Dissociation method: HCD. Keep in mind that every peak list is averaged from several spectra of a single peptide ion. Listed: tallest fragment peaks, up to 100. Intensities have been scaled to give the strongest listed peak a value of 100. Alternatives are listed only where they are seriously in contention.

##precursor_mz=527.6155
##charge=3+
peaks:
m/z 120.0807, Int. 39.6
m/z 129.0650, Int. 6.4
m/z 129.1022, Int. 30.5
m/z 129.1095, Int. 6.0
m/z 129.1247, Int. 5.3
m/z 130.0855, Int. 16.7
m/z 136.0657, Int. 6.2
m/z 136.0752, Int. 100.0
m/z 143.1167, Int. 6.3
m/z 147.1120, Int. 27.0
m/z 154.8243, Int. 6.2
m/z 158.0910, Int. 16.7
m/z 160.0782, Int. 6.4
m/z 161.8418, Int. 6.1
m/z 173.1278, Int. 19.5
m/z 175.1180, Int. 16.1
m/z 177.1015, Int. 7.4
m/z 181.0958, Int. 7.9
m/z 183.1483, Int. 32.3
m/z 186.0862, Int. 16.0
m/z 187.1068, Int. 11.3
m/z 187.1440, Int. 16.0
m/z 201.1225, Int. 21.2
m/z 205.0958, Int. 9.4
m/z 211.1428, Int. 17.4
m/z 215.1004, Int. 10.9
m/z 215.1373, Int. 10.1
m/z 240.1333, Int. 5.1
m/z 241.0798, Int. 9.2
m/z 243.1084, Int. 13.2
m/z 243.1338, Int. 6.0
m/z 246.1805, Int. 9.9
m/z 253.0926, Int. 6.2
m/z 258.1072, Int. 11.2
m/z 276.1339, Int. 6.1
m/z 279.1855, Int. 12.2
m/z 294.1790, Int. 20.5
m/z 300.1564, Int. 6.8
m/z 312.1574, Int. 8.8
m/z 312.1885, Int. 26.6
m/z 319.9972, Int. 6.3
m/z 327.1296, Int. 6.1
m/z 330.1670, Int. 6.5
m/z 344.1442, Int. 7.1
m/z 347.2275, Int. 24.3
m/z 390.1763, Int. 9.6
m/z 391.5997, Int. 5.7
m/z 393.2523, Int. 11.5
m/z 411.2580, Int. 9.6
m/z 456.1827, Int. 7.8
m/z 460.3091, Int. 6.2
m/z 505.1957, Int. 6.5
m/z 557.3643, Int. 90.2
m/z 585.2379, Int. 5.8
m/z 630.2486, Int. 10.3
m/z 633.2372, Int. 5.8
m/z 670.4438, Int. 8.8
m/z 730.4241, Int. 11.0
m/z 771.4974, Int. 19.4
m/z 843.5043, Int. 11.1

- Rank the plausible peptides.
  NAGFQEYTIPITVK - very strong

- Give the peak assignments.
    120.0807 Imm-F
  129.0650 int. AG
  129.1022 y1-H2O
  130.0855 y1-NH3
  136.0752 Imm-Y
  147.1120 y1
  158.0910 a2
  173.1278 int. TV-CO
  177.1015 int. GF-CO
  183.1483 int. IP-CO
  186.0862 b2
  187.1440 int. TI-CO
  201.1225 int. TV
  205.0958 int. GF
  211.1428 int. IP
  215.1373 int. TI
  243.1084 b3
  246.1805 y2
  258.1072 int. QE
  276.1339 int. FQ
  279.1855 y5++
  294.1790 int. TIP-H2O
  312.1885 int. TIP
  347.2275 y3
  390.1763 b4
  411.2580 int. PITV
  460.3091 y4
  557.3643 y5
  630.2486 b6-NH3
  670.4438 y6
  771.4974 y7